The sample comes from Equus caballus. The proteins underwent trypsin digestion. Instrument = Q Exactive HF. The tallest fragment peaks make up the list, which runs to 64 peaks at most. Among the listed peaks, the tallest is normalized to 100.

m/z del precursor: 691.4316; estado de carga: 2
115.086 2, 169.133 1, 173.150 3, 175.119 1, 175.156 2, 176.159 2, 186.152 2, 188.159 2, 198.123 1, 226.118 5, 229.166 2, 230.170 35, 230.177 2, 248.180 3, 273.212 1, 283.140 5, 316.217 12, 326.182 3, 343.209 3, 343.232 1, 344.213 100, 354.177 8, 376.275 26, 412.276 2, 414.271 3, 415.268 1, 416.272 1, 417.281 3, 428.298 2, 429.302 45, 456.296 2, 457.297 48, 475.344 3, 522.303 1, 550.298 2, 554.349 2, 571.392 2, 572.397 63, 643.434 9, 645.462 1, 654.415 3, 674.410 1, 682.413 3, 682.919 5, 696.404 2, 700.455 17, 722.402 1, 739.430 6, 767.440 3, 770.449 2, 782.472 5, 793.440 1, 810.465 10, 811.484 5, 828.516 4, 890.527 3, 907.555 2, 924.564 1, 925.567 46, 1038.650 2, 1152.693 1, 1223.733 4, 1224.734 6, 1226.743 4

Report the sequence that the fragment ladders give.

Precursor neutral mass is 1380.849 Da (m/z 691.4316, charge state 2+).

The y series goes from the C-terminus, and its starting value is water plus a proton (19.018):
y1 376.275: +357.257 = K(+229.16)
y2 475.344: +99.069 = V
y3 572.397: +97.053 = P
y4 643.434: +71.037 = A
y5 700.455: +57.021 = G
y6 828.516: +128.061 = Q
y7 925.567: +97.051 = P
y8 1038.650: +113.083 = L/I
From: last y ion; to: whole peptide (MH+); difference: 343.21 = N with the terminal +229.16

Series: b; read from: N-terminus; start: a proton (1.007):
b1 344.213: +343.206 = N with the terminal +229.16
b2 457.297: +113.084 = L/I
b3 554.349: +97.052 = P
b4 682.413: +128.064 = Q
b5 739.430: +57.017 = G
b6 810.465: +71.035 = A
From: last b ion; to: whole peptide (MH+ - H2O); difference: 553.38 = a gap of unknown composition

Record: peptide [TMT6plex]-NIPQGAPVK[TMT6plex], matched; mass 1380.849 Da, calculated. Note that the steps do not separate L from I.

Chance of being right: 99%
Interpreted peaks:
376.275 y(1) +K[TMT6plex]
475.344 y(2) +V
572.397 y(3) +P
643.434 y(4) +A
700.455 y(5) +G
828.516 y(6) +Q
925.567 y(7) +P
1038.650 y(8) +I
344.213 b(1) +[TMT6plex]-N
457.297 b(2) +I
554.349 b(3) +P
682.413 b(4) +Q
739.430 b(5) +G
810.465 b(6) +A
811.484 y(6)-NH3
722.402 b(5)-NH3
793.440 b(6)-NH3
316.217 a(1)
429.302 a(2)
654.415 a(4)
782.472 a(6)
682.919 precursor-NH3++
198.123 internal PQ-CO
226.118 internal PQ
283.140 internal PQG
354.177 internal PQGA
550.298 internal PQGAPV
230.170 tag ion